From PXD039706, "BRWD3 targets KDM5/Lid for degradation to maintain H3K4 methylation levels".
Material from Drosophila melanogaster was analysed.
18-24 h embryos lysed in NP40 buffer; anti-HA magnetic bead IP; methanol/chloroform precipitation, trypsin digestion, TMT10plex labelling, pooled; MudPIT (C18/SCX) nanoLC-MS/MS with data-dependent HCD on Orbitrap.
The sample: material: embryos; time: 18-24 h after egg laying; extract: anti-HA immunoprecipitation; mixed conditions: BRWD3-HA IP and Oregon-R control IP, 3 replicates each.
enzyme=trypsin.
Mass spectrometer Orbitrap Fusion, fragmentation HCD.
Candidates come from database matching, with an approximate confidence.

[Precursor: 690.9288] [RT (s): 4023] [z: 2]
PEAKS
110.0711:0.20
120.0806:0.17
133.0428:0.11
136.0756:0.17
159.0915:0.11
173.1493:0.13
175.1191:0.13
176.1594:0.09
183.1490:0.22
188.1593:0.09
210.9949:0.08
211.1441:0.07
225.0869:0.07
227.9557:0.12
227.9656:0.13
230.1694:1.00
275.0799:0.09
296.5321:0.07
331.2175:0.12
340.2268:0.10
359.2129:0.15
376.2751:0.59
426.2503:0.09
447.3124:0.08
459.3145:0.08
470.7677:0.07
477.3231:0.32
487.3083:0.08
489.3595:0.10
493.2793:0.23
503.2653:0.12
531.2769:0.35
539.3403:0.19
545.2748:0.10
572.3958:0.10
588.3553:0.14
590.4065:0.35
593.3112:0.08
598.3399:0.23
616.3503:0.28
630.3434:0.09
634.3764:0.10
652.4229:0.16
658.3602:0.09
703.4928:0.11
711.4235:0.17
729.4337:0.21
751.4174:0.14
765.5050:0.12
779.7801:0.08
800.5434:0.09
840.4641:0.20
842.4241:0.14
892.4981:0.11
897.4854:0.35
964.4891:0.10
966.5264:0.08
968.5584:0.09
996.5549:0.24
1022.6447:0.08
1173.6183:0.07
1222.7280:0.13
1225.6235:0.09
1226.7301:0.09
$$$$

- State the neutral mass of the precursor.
  Multiplying (m/z − 1.00728) by 2 gives a neutral mass of 1379.843 Da.

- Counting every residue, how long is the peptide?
  Number of residues: 8.

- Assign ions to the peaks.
  y1+ 376.2751; y2+ 489.3595; y3+ 652.4229; y4+ 765.5050; y7+ 1022.6447; b1+ 359.2129; b3+ 503.2653; b4+ 616.3503; b5+ 729.4337; b6+ 892.4981; b4-H2O+ 598.3399; b5-H2O+ 711.4235; a1+ 331.2175; a4+ 588.3553; imm. Y 136.0756; intact tag 230.1694

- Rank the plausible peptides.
  (+229.16)-ESGIIYLK(+229.16)
P(correct): 99%

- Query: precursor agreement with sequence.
  The error is 0.0 ppm relative to the theoretical m/z of 690.9288.

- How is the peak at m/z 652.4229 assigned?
  That peak, m/z 652.4229, is y3+: the last 3 residues (YLK), charge 1+.

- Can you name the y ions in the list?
  y1, y2, y3, y4 and y7.